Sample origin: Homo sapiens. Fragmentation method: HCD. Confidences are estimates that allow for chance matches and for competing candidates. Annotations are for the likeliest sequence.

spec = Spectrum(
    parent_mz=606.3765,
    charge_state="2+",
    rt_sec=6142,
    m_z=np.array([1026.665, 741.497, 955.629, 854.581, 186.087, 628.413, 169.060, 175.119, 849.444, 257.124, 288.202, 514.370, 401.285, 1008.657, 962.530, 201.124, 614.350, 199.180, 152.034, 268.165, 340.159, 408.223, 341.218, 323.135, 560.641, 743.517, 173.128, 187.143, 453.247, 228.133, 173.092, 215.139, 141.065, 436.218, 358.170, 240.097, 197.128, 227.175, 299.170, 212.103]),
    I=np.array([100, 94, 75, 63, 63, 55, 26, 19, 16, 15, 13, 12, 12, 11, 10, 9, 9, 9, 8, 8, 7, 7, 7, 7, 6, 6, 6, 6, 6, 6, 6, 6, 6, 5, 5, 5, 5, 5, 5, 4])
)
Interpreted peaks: y1 +R (175.119), y2 +L (288.202), y3 +L (401.285), y4 +L (514.370), y5 +N (628.413), y6 +L (741.497), y7 +L (854.581), y8 +T (955.629), y9 +A (1026.665), b2 +GQ (186.087), b3 +A (257.124), b4 +T (358.170), y9-H2O (1008.657), b2-NH3 (169.060), b3-NH3 (240.097), b4-H2O (340.159), b5-H2O (453.247), AT internal (173.092), TL-CO internal (187.143), TL-H2O internal (197.128), LL-CO internal (199.180), TL internal (215.139), LL internal (227.175), LN internal (228.133), LLN internal (341.218)
Leading candidate: GQATLLNLLLR, 99%
Mods: none | Calculated monoisotopic mass: 1210.7398 Da | Mass error: -1.1 ppm | Intensity explained: 85% | Bonds covered: 9 of 10 | From protein: 26S proteasome non-ATPase regulatory subunit 3 (PSMD3, O43242) | Order taken from the database: G1-Q2